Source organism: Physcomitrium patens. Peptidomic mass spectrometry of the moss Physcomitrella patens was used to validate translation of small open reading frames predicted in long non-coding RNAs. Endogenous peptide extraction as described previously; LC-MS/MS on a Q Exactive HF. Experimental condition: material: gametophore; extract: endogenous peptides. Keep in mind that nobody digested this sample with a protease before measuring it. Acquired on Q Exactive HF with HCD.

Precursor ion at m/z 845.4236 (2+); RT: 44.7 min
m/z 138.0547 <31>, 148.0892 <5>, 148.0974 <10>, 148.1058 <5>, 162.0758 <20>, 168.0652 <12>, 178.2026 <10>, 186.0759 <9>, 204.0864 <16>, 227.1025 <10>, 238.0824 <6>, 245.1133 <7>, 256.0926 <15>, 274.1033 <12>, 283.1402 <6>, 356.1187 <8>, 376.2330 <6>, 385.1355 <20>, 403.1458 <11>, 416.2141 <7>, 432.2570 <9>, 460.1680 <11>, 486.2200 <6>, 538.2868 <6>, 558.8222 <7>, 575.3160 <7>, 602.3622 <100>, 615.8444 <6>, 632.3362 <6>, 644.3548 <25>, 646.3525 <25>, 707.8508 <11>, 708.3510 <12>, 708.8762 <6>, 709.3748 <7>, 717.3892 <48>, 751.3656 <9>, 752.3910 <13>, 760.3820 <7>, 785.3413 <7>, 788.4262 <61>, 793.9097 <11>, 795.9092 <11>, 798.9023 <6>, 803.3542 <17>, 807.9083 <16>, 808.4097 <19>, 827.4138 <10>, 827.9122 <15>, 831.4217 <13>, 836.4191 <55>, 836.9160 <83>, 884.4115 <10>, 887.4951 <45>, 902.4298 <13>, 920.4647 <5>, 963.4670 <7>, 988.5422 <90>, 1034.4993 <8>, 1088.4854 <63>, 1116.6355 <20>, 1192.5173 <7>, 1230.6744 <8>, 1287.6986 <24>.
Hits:
1. [+42.0106]-GSSEGNKTVADGLRSLG	very high
Formula: C68H116N22O28; Calculated monoisotopic mass: 1688.8329 Da; Protein match: MBD domain-containing protein (LOC112291433, A9T1G2); Taxon: Physcomitrium patens; Neutral mass: 1688.833 Da
Interpreted peaks: 432.26 y4, 602.36 y6, 717.39 y7, 788.43 y8, 887.50 y9, 988.54 y10, 1116.64 y11, 558.82 y11^2, 1230.67 y12, 615.84 y12^2, 1287.70 y13, 644.35 y13^2, 708.88 y14^2, 752.39 y15^2, 795.91 y16^2, 274.10 b3, 403.15 b4, 460.17 b5, 803.35 b8, 902.43 b9, 1088.49 b11, 707.85 b14^2, 751.37 b15^2, 807.91 b16^2, 256.09 b3-H2O, 385.14 b4-H2O, 785.34 b8-H2O, 884.41 b9-H2O, 798.90 b16-H2O^2, 836.42 prec-H2O^2, 836.92 prec-NH3^2, 708.35 b14^2 13C, 709.37 y14^2 13C, 808.41 b16^2 13C